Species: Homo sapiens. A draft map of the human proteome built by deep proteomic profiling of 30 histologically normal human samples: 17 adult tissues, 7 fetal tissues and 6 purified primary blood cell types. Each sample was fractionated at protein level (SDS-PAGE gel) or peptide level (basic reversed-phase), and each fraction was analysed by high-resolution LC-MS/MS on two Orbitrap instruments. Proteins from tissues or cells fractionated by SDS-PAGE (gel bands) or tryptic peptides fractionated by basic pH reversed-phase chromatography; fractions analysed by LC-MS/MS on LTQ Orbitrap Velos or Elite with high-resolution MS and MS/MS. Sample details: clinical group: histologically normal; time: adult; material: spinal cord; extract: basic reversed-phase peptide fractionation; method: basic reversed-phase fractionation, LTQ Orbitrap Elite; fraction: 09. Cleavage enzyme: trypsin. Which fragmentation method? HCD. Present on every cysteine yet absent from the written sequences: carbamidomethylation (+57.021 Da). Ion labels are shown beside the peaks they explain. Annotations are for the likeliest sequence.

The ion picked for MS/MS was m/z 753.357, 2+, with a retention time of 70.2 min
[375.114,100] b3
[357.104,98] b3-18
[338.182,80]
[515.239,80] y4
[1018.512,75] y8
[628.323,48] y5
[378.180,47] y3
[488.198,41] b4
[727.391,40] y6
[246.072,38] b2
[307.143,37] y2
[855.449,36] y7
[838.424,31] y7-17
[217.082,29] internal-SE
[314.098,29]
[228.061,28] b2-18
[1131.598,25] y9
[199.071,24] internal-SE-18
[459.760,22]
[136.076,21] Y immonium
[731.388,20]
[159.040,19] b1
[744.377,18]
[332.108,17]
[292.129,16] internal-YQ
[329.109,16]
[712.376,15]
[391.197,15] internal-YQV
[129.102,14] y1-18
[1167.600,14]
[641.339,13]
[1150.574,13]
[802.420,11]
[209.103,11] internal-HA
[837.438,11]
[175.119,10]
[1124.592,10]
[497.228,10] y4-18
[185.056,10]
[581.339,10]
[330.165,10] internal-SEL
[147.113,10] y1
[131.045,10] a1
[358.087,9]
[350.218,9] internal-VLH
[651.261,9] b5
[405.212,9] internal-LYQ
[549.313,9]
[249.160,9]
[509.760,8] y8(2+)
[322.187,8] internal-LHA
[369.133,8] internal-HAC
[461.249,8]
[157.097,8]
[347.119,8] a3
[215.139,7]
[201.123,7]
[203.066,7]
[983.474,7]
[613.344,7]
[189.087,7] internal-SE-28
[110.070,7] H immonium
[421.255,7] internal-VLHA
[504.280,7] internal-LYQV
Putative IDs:
1. (+43.01)-DSELYQVLHACK | 99%
Elemental formula: C64H100N18O22S | Source protein: Dihydropyrimidinase-related protein 5 (DPYSL5, Q9BPU6) | Protein positions: 171-182